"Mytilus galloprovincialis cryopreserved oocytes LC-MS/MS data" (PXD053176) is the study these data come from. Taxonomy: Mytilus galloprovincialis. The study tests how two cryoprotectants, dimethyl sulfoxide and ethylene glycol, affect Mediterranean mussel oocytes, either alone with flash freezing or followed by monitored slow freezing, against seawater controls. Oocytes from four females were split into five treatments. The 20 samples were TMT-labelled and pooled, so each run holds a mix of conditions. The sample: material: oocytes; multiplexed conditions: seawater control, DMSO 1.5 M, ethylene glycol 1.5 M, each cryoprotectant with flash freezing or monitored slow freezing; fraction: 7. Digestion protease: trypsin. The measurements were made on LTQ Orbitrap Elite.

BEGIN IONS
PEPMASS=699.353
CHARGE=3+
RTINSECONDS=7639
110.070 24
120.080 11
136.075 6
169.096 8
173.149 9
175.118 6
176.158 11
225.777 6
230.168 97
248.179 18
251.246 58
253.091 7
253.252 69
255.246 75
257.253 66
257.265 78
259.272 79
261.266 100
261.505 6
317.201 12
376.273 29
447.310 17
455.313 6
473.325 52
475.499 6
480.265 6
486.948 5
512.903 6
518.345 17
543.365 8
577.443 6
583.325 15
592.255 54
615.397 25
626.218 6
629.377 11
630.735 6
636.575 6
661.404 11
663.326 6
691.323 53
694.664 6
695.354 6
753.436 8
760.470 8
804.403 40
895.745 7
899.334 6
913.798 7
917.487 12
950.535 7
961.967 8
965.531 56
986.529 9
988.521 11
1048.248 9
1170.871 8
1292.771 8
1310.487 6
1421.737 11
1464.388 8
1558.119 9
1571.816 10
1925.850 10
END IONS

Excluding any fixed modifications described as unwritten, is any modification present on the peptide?
The answer is yes: a TMT 6/10/11-plex tag on the N-terminus, carbamidomethylation on C2, carbamidomethylation on C10 and a TMT 6/10/11-plex tag on K15.

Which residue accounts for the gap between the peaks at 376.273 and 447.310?
For a gap of 71.037, the match is alanine (A), with residue mass 71.037.

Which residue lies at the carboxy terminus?
It is lysine (K).

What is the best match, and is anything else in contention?
- [TMT6plex]-SC[Carbamidomethyl]DVILAMDC[Carbamidomethyl]SPAAK[TMT6plex] (firm, 99%)

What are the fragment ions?
ion	m/z
whole tag	230.168
b3	592.255
b4	691.323
b5	804.403
y1	376.273
y4	615.397
y2	447.310
y3	518.345
b6	917.487
b1	317.201
b7	988.521
a4	663.326

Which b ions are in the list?
b1, b3, b4, b5, b6 and b7.

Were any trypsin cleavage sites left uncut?
No missed sites.

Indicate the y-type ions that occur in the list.
y1, y2, y3 and y4.

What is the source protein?
Vitellogenin (MGAL_10B083961, A0A8B6F3S5), residues 2280 to 2294.